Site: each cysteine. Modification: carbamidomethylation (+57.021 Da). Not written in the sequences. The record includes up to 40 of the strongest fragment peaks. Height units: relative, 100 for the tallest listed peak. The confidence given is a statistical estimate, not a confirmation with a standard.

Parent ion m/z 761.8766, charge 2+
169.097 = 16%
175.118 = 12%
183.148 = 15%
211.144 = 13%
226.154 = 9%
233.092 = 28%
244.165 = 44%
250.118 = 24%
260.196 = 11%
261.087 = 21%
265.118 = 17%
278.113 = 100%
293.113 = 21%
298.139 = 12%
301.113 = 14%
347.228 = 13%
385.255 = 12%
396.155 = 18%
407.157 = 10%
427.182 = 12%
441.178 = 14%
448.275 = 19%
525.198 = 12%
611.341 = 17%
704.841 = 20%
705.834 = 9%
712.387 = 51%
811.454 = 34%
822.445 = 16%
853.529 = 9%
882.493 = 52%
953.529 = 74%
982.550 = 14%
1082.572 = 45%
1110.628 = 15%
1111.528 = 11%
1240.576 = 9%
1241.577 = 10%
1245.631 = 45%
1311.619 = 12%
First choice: YNYEAAVTYTSLK
Est. probability: 99%
Theoretical neutral mass: 1521.7351 Da
Error: +2.3 ppm
Share of listed intensity explained: 63%
From protein: Flagellin (flaA, O67803)
Residues: 7-19
Species: Aquifex aeolicus
Measured neutral mass: 1521.739 Da
Termini: one end was not made by the enzyme
Annotation: a2 at 250.12; y2 at 260.20; b2-17 at 261.09; int TY at 265.12; b2 at 278.11; int YE at 293.11; y3 at 347.23; int NYE at 407.16; b3 at 441.18; y4 at 448.28; y5 at 611.34; y6 at 712.39; y7 at 811.45; y8 at 882.49; y9 at 953.53; y10 at 1082.57; y11 at 1245.63

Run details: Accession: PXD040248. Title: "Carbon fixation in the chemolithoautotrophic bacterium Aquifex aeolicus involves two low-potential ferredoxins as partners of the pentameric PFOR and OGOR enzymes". Biological source: Aquifex aeolicus. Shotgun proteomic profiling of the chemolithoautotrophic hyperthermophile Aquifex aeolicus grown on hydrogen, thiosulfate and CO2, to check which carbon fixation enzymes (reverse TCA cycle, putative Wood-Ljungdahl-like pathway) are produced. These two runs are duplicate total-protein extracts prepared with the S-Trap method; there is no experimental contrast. Recorded for this sample: strain: VF5; material: cells; medium: SME mineral medium with thiosulfate under H2/CO2; time: late exponential phase; extract: total protein extract (5% SDS), S-Trap digestion. The peptides come from proteins digested with trypsin. Instrument and fragmentation method: Q Exactive, HCD.